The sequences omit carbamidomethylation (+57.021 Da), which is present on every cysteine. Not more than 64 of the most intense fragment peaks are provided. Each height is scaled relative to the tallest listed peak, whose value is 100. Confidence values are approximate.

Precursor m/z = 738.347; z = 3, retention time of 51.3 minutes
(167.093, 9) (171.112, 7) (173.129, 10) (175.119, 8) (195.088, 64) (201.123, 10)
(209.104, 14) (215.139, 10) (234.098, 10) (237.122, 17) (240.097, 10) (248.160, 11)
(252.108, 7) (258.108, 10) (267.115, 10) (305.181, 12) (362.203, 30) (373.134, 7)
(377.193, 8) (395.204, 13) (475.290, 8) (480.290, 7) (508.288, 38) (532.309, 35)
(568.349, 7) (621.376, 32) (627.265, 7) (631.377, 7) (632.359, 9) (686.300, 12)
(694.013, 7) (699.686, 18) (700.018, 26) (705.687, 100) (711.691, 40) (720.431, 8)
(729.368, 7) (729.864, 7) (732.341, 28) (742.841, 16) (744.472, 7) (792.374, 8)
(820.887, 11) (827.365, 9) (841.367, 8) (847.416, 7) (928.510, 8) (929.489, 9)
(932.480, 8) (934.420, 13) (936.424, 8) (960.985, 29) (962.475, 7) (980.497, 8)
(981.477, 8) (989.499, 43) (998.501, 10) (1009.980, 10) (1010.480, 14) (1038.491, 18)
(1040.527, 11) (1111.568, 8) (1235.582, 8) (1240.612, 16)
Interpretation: HGGGGGGFGGGGFGSRS[Phospho]LVGLGGTK
ID confidence: 50%
Alternatives: HGGGGGGFGGGGFGS[Phospho]RSLVGLGGTK, probability 35%
Localization is not certain.
Taxon: Homo sapiens | Measured neutral mass: 2212.019 Da
Interpreted peaks, taking the likeliest candidate: [(167.093, "a2"), (171.112, "int. GL"), (195.088, "b2"), (234.098, "b3-18"), (248.160, "y2"), (252.108, "b3"), (305.181, "y3"), (362.203, "y4"), (475.290, "y5"), (532.309, "y6"), (627.265, "b8"), (631.377, "y7"), (686.300, "b17-98^2"), (705.687, "parent-98^3"), (732.341, "parent-18^3"), (742.841, "b18-98^2"), (744.472, "y8"), (792.374, "b19-98^2"), (820.887, "b20-98^2"), (841.367, "b19^2"), (932.480, "y22-98^2"), (960.985, "y23-98^2"), (981.477, "y22^2"), (989.499, "y24-98^2"), (1009.980, "y23^2"), (1010.480, "y23^2 13C"), (1038.491, "y24^2")]

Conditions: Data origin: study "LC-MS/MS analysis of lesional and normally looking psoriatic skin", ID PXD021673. Derived from Homo sapiens. Conditions of this sample: material: healthy skin; clinical group: healthy volunteer. Enzymatic digestion was performed using trypsin. Measured on Q Exactive (HCD).